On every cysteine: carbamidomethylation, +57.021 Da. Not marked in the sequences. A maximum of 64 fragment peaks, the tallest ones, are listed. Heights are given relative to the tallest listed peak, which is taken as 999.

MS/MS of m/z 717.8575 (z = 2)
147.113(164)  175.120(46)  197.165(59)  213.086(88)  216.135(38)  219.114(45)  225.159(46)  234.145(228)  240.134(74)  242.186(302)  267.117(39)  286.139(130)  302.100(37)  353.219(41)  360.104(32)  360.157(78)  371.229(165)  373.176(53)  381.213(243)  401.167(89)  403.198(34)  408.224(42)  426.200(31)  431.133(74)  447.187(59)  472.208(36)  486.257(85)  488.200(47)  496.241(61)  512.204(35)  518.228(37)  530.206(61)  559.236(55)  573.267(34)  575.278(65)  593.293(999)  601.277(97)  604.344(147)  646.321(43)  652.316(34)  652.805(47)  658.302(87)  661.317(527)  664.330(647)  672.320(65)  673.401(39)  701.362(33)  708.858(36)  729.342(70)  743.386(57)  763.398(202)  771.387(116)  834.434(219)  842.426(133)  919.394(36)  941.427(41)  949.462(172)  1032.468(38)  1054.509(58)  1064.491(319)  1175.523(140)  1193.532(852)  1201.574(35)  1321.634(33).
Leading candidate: IKEDDAVAPDFSK
Match confidence: almost certain
Mods: none; Precursor error: -2.4 ppm; Source protein: Multimerin-1 (Mmrn1, B2RPV6); Residues: 1062-1074
Peaks accounted for:
ion	m/z
y1	147.113
y2	234.145
y3	381.213
y4	496.241
y5	593.293
y6	664.330
y7	763.398
y8	834.434
y9	949.462
y10	1064.491
y11	1193.532
y12	1321.634
y12++	661.317
b2	242.186
b3	371.229
b4	486.257
b5	601.277
b6	672.320
b7	771.387
b8	842.426
b10	1054.509
b11	1201.574
y2-H2O	216.135
y5-H2O	575.278
y6-H2O	646.321
y11-H2O	1175.523
y12-H2O++	652.316
y12-NH3++	652.805
b2-NH3	225.159
b3-H2O	353.219
p-H2O++	708.858
int(PD)	213.086
int(DAV)	286.139
int(DDA)	302.100
int(EDD)	360.104
int(PDF)	360.157
int(DDAV)	401.167
int(PDFS)	447.187
int(KEDD)	488.200

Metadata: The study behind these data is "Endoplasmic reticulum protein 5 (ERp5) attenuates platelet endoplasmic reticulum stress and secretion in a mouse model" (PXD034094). Sample source (organism): Mus musculus. Experimental condition: genotype: wild type; material: platelet releasate; treatment: thrombin 0.5 U/ml; time: 5 min; sex: male. The protease used was trypsin. Instrument: Q Exactive HF, HCD.